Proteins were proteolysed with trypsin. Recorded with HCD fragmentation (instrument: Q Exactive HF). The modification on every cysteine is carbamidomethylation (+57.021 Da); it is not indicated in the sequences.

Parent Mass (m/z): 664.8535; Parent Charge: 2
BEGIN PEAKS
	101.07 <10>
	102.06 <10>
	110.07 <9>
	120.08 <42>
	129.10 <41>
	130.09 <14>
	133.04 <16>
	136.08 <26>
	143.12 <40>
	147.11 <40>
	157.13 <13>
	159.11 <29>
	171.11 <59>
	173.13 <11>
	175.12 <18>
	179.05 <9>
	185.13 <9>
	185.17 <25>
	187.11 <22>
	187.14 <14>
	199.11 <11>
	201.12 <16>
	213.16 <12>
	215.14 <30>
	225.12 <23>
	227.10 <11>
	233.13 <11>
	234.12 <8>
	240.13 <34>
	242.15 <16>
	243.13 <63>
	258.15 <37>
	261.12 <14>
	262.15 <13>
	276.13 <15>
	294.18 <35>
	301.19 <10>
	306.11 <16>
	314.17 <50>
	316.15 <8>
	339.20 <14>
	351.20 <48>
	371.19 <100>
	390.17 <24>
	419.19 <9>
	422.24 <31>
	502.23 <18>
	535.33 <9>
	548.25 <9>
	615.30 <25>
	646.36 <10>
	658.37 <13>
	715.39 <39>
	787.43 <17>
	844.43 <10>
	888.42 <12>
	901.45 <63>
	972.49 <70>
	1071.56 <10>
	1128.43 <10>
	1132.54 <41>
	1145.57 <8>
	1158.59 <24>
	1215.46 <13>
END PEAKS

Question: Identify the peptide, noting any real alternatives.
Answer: {"AVSVAGEGPWISR": "secure, 99%"}

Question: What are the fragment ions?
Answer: y1 (175.12); y2 (262.15); y5 (658.37); y6 (715.39); y7 (844.43); y8 (901.45); y9 (972.49); y10 (1071.56); y11 (1158.59); b2 (171.11); b3 (258.15); b3-H2O (240.13); b4-H2O (339.20); a2 (143.12); imm. E (102.06)

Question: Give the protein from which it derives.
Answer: Hemicentin-1-like (LOC116300001, A0A6P8IBE3, Actinia tenebrosa), residues 82 to 94.

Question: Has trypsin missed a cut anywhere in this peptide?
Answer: No site was missed.